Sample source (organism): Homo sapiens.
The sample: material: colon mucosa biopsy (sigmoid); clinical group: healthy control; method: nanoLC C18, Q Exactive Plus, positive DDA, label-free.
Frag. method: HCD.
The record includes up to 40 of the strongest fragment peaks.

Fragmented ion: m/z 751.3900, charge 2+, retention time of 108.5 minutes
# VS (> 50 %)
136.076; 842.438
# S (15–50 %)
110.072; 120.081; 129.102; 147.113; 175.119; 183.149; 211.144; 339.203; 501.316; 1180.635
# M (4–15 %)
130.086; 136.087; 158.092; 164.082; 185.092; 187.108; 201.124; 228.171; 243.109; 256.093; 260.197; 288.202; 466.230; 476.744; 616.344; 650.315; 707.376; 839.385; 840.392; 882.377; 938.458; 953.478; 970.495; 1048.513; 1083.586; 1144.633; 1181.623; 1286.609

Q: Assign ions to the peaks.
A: 175.119 y1 +R; 288.202 y2 +L; 501.316 y4 +VN; 616.344 y5 +D; 842.438 y7 +PE; 970.495 y8 +Q; 1083.586 y9 +L; 1180.635 y10 +P; 158.092 y1-NH3; 953.478 y8-NH3; 476.744 y8-H2O++; 183.149 internal PL-CO; 211.144 internal PL; 339.203 internal PLQ; 136.076 imm. Y

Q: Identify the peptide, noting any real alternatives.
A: SAYPLQPEDVNLR
ID confidence: secure

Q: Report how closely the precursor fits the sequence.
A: The calculated value is m/z 751.3859, and the resulting error is +5.4 ppm.

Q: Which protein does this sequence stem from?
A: N-acetylneuraminate-9-phosphate synthase (NANS, Q9NR45), residues 186 to 198.